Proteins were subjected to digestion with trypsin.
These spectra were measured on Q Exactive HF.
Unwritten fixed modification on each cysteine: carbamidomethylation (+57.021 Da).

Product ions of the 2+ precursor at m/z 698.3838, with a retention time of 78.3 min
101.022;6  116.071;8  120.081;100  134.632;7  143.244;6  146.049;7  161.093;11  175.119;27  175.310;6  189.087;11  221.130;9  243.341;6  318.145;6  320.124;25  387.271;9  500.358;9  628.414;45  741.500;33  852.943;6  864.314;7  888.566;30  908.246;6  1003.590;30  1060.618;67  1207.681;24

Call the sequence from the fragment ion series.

The precursor sits at m/z 698.3838 with charge 2+, so the neutral mass is 1394.753 Da.

y fragments, read from the C-terminus, starting with one water and one proton (19.018):
y1 175.119: +156.101 = R
y3 387.271: +212.152 = a gap, perhaps L/I + V
y4 500.358: +113.087 = L/I
y5 628.414: +128.056 = Q
y6 741.500: +113.086 = L/I
y7 888.566: +147.066 = F
y8 1003.590: +115.024 = D
y9 1060.618: +57.028 = G
y10 1207.681: +147.063 = F
MH+ exceeds the last y ion by 188.08, corresponding to a gap, perhaps G + M, or S + T

Sequence with mass gaps: [gap 188.08]FGDFLQL[gap 212.152]R. Mass does not tell L from I, so L stands for either.

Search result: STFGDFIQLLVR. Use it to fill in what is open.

188.08 Da is ST, whose residues add up to 188.080.
212.152 Da is LV, whose residues add up to 212.152.
The whole peptide comes to 1394.756 Da, against 1394.753 measured.

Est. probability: 99%
Matched peaks: 120.08 Imm-F; 1060.62 y9+; 628.41 y5+; 741.50 y6+; 1003.59 y8+; 888.57 y7+; 175.12 y1+; 320.12 FGD internal; 1207.68 y10+; 189.09 b2+; 161.09 a2+; 500.36 y4+; 387.27 y3+; 318.15 b3-H2O+